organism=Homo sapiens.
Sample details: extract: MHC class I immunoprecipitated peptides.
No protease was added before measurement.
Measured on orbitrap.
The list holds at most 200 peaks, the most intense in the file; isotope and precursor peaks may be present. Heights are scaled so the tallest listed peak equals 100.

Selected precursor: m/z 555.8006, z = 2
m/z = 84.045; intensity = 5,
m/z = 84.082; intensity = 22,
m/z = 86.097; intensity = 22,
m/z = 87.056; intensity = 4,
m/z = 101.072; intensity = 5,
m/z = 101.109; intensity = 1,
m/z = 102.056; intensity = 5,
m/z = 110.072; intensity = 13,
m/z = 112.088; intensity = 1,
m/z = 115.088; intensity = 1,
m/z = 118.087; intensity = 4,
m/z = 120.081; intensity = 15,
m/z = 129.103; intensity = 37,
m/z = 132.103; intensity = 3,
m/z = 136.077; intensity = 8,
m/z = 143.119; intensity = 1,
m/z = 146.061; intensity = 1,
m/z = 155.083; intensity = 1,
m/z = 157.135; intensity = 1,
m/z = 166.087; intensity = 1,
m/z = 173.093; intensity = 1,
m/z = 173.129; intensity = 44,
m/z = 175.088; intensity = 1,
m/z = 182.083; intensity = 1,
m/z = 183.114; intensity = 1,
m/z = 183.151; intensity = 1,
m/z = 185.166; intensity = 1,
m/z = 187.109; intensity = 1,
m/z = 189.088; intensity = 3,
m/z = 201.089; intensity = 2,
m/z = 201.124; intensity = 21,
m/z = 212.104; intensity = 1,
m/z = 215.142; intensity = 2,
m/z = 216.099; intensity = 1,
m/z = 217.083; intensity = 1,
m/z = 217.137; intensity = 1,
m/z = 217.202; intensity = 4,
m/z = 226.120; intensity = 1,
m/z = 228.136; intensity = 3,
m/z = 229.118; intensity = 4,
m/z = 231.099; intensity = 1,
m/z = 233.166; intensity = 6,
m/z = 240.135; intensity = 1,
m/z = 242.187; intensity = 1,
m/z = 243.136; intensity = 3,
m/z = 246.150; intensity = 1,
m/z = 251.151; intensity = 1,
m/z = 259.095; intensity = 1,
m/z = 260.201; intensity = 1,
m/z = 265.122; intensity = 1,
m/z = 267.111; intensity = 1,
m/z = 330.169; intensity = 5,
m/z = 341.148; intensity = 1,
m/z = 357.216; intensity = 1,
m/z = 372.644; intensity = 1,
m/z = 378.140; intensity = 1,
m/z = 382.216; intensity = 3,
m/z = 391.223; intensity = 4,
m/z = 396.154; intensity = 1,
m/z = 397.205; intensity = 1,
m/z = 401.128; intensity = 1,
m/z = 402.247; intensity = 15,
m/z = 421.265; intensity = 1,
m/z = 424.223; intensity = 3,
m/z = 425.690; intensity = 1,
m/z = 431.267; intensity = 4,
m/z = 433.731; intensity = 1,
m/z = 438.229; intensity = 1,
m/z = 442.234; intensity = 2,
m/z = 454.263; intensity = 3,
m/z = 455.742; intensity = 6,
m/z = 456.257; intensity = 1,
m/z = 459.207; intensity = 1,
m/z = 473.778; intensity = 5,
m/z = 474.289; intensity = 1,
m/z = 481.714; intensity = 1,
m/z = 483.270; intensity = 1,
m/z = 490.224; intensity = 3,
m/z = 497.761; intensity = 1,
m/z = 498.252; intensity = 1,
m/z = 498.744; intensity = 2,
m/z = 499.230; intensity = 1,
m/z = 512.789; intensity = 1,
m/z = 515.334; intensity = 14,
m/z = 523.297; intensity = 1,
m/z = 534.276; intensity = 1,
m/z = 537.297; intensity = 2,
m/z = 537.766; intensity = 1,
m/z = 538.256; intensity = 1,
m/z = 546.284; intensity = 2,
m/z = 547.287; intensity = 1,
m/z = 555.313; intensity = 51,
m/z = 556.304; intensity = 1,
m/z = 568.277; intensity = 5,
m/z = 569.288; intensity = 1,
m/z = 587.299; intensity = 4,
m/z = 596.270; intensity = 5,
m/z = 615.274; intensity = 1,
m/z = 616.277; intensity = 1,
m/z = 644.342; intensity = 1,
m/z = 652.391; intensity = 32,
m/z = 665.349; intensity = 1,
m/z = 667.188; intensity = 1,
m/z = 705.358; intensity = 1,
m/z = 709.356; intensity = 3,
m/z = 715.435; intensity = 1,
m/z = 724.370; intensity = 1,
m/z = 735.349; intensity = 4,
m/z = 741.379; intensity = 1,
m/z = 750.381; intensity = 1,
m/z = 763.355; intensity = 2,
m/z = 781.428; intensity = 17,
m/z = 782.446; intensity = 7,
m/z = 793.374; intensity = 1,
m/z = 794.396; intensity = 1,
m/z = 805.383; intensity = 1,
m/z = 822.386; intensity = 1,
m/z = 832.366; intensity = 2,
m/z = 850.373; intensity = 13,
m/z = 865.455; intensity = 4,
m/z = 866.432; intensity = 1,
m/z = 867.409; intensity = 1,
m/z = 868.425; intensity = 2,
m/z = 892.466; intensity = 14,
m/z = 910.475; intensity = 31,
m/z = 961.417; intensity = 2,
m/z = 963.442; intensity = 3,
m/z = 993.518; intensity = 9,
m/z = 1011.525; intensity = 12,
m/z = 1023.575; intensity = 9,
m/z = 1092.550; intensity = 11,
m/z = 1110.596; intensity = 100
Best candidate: SLEEHIRQV, 0.99
Mods: none
Molecular formula: C47H79N15O16
Calculated monoisotopic mass: 1109.5829 Da
Precursor mass error: +3.4 ppm
Share of listed intensity explained: 59%
Cleavages seen: 8 of 8
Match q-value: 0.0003
Protein match: Zinc finger protein 521 (ZNF521, Q96K83)
Taxon: Homo sapiens
Stretches of unproven order: none
Ion assignments:
84.045 imm E-H2O
86.097 imm L/I
101.072 imm Q
102.056 imm E
110.072 imm H
112.088 imm R-NH3
118.087 y1
173.129 a2
183.114 b2-H2O
201.124 b2
215.142 int LE-CO
228.136 y2-H2O
229.118 y2-NH3
231.099 int EE-CO
243.136 int LE
246.150 y2
251.151 int HI
259.095 int EE
267.111 int EH
330.169 b3
378.140 int EEH-H2O
382.216 y6-H2O²⁺
391.223 y6²⁺
396.154 int EEH
402.247 y3
424.223 b7-H2O²⁺
455.742 y7²⁺
459.207 b4
515.334 y4
568.277 a5
596.270 b5
652.391 y5
709.356 b6
781.428 y6
865.455 b7
892.466 y7-H2O
910.475 y7
993.518 b8
1023.575 y8
1110.596 p